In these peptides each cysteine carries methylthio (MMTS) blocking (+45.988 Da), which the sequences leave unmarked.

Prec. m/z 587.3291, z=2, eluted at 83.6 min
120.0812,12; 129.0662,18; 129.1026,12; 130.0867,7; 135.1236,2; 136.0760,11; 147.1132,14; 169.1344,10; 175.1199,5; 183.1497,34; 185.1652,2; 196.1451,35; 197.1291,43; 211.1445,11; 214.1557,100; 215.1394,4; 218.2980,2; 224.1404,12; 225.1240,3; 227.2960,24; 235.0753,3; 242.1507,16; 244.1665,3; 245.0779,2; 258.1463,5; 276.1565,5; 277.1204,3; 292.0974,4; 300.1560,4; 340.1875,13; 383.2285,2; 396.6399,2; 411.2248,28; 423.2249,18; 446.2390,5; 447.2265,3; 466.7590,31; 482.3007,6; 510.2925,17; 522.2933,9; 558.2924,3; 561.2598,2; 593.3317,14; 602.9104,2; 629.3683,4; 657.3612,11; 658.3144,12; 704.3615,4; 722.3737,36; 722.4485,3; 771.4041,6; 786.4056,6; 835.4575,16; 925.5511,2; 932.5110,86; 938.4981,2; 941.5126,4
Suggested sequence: QIPIEAVFQ[Deamidated]K - 0.99
Chemical formula: C55H88N12O16 | Error: -0.4 ppm | Share of listed intensity explained: 70% | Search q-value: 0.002 | Observed mass: 1172.644 Da | Order not fixed by the main ion series: Q1-I2
Identified fragments: {"a2": 214.1557, "y8": 932.5110, "y6": 722.3737, "IP-CO internal": 183.1497, "y8++": 466.7590, "PIEA internal": 411.2248, "y3": 423.2249, "PIEAV internal": 510.2925, "b2": 242.1507, "y7": 835.4575, "y5": 593.3317, "y1": 147.1132, "PIE internal": 340.1875, "imm. F": 120.0812, "b2-H2O": 224.1404, "y1-H2O": 129.1026, "PIEAVF internal": 657.3612, "IP internal": 211.1445, "y4": 522.2933, "y1-NH3": 130.0867, "y2": 276.1565, "y2-H2O": 258.1463, "y6-H2O": 704.3615, "EAV internal": 300.1560, "FQ[Deamidated] internal": 277.1204, "b2-NH3": 225.1240, "EAVF internal": 447.2265}

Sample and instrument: The sample originates from Arabidopsis thaliana. Sample conditions: strain: Col-0; material: seedlings, 7-day-old; extract: streptavidin pull-down of biotinylated proteins, on-bead trypsin digest. Peptides were generated by digestion with trypsin. Spectra from Orbitrap Exploris 480, fragmentation method HCD.